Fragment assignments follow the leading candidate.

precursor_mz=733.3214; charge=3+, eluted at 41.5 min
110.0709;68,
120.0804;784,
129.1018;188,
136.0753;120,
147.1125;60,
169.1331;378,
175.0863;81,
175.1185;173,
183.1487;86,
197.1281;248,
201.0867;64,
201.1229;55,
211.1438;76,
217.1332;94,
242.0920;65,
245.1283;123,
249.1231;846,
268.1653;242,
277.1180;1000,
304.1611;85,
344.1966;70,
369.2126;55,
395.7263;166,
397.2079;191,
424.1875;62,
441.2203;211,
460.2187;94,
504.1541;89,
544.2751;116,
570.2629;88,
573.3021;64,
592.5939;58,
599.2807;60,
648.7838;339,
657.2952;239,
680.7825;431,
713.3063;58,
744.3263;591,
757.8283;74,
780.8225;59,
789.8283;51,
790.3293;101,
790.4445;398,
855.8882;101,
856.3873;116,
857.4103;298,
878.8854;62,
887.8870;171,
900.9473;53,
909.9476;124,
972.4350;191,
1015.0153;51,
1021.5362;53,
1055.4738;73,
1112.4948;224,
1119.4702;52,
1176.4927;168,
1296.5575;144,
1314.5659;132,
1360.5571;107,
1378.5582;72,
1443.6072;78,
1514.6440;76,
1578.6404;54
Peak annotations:
175.1185	y1 +R
304.1611	y2 +E
441.2203	y3 +H
570.2629	y4 +E
657.2952	y5 +S
744.3263	y6 +S
857.4103	y7 +L
972.4350	y8 +D
1119.4702	y9 +M(+15.99)
1176.4927	y10 +G
1378.5582	y11 +W(+15.99)
1578.6404	y13 +AE
789.8283	y13^2
887.8870	y15^2 +PV
277.1180	b2 +FE
424.1875	b3 +F
1055.4738	y9-CH4SO
1112.4948	y10-CH4SO
1314.5659	y11-CH4SO
1360.5571	y11-H2O
680.7825	y11-H2O^2
1443.6072	y12-CH4SO
1514.6440	y13-CH4SO
757.8283	y13-CH4SO^2
780.8225	y13-H2O^2
855.8882	y15-CH4SO^2
878.8854	y15-H2O^2
249.1231	a2
169.1331	PV-CO internal
197.1281	PV internal
201.0867	AE internal
201.1229	LS internal
217.1332	FP-CO internal
245.1283	FP internal
268.1653	PVA internal
344.1966	FPV internal
397.2079	PVAE internal
599.2807	PVAEW(+15.99) internal
110.0709	immonium H
120.0804	immonium F
856.3873	y15-CH4SO^2+i
ID: FEFPVAEW(+15.99)GM(+15.99)DLSSEHER, probability 90%
Chemical formula: C97H136N24O33S
Calculated monoisotopic mass: 2196.9422 Da
Precursor error: +0.1 ppm
Share of listed intensity explained: 76%
Measured neutral mass: 2196.942 Da
Order not fixed by the main ion series: F1-E2, P4-V5, A6-E7

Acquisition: The sample is from Prevotella intermedia ATCC 25611 = DSM 20706. The sample: strain: ATCC 25611; medium: brain-heart infusion and tryptic soy broth with hemin, vitamin K and cysteine; time: 24 h growth. The peptides result from digestion with trypsin. Data were collected on Orbitrap Fusion Lumos.